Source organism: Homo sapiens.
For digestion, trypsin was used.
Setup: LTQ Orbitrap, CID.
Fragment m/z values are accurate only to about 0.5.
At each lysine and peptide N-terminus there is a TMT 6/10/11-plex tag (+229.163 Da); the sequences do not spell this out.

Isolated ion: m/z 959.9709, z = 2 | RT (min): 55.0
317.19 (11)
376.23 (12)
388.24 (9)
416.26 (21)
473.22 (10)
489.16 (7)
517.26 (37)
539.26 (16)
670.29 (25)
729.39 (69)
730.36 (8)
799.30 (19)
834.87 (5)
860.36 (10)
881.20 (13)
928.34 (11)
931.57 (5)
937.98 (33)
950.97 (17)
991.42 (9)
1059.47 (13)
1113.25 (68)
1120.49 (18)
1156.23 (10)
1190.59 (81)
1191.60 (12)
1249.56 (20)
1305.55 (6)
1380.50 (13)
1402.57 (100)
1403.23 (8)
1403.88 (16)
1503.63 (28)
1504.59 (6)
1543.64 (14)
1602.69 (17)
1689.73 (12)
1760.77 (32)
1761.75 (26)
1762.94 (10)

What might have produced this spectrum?
SVTPDMMEEMYK [secure]

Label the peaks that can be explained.
317.19 b1, 376.23 y1, 388.24 a2, 416.26 b2, 489.16 a3, 517.26 b3, 539.26 y2, 670.29 y3, 729.39 b5, 730.36 b5 isotope, 799.30 y4, 860.36 b6, 928.34 y5, 950.97 precursor-H2O++, 991.42 b7, 1059.47 y6, 1120.49 b8, 1190.59 y7, 1191.60 y7 isotope, 1249.56 b9, 1305.55 y8, 1380.50 b10, 1402.57 y9, 1503.63 y10, 1504.59 y10 isotope, 1543.64 b11, 1602.69 y11

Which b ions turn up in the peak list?
b1, b2, b3, b5, b6, b7, b8, b9, b10 and b11.

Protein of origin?
Large ribosomal subunit protein uL18 (RPL5, P46777), residues 230 to 241.